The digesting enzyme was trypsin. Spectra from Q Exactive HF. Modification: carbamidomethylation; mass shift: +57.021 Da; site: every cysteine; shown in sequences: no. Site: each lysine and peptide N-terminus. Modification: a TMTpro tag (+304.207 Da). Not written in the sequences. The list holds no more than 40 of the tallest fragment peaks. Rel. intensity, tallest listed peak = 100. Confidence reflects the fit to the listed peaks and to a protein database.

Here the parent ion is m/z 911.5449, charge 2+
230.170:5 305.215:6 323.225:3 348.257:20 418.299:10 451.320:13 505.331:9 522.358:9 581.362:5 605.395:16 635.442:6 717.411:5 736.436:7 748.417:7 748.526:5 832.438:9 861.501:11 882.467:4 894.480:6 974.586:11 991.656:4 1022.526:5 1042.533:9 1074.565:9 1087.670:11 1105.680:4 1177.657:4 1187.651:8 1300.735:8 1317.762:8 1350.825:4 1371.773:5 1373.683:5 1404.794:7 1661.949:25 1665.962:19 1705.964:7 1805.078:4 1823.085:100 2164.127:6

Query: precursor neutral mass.
M = (m/z − 1.00728) × 2 = 1821.075 Da.

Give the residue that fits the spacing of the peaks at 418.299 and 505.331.
Gap of 87.032 observed, consistent with residue mass 87.032 for serine (S).

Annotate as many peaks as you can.
305.22 cleaved tag | 418.30 b1 | 451.32 y1 | 505.33 b2 | 522.36 y2 | 635.44 y3 | 717.41 b4 | 748.53 y4 | 832.44 b5 | 1074.57 b7 | 1087.67 y7-H2O | 1105.68 y7 | 1187.65 b8 | 1300.74 b9 | 1317.76 y9 | 1371.77 b10 | 1404.79 y10

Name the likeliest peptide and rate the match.
LSPDDLELLAK (0.99)

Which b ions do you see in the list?
b1, b2, b4, b5, b7, b8, b9 and b10.

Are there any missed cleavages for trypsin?
It has none.

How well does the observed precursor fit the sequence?
A theoretical m/z of 911.5445 puts the error at +0.4 ppm.